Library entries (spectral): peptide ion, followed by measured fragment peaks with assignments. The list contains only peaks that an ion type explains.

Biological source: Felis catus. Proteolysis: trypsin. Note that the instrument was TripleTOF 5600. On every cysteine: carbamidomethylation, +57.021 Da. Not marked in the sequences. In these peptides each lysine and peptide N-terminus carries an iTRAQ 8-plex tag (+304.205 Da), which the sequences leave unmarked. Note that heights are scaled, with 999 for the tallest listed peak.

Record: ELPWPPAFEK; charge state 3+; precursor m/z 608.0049
102.055 236 imm. E
159.090 707 imm. W
434.250 999 b1
451.324 882 y1
519.345 303 a2
547.343 783 b2
580.352 337 y2
727.438 390 y3
802.487 414 a4
830.461 370 b4
895.535 303 y5
927.510 304 b5
992.585 245 y6
Conf.: fairly confident, 90%

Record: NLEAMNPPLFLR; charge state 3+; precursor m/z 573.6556
104.053 142 imm. M
175.118 147 y1
183.147 77 internal PL-CO
211.145 202 internal PL
308.197 81 internal PPL
358.211 86 internal PLF
391.256 100 a1
418.238 96 y3-NH3
419.253 999 b1
435.264 78 y3
504.345 89 a2
532.331 269 b2
548.366 114 y4
645.399 379 y5
661.373 511 b3
725.433 78 y6-NH3
732.427 197 b4
742.461 570 y6
856.502 98 y7
1058.590 72 y9
Conf.: confident, 99%

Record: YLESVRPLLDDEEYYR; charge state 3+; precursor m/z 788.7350
136.076 999 imm. Y
158.094 214 y1-NH3
175.122 516 y1
321.152 214 y2-NH3
440.276 330 a1
468.277 630 b1
501.250 200 y3
630.291 219 y4
710.389 454 b3
759.341 482 y5
779.417 280 b4-H2O
874.356 429 y6
878.485 181 b5-H2O
948.964 214 y15^2
1102.469 174 y8
1215.537 231 y9
1312.603 401 y10
1605.868 252 b11
1654.796 264 y13
Conf.: confident, 99%

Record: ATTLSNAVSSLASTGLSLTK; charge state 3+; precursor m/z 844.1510
376.251 268 b1
451.316 436 y1
552.369 625 y2
665.458 521 y3
691.421 209 b4
752.487 279 y4
760.458 227 b5-H2O
778.468 196 b5
865.576 245 y5
874.488 178 b6-H2O
922.578 204 y6
963.538 999 b7
1023.624 250 y7
1062.627 178 b8
1149.631 209 b9
1218.679 453 b10-H2O
Conf.: confident, 99%

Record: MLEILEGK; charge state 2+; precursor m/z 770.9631
305.213 341 cleaved tag
436.247 923 b1
508.341 657 y2
521.336 175 a2
549.326 652 b2
637.381 329 y3
678.386 999 b3
750.467 809 y4
791.459 781 b4
863.551 152 y5
904.542 402 b5
1090.632 238 b7
1105.697 404 y7
Conf.: confident, 99%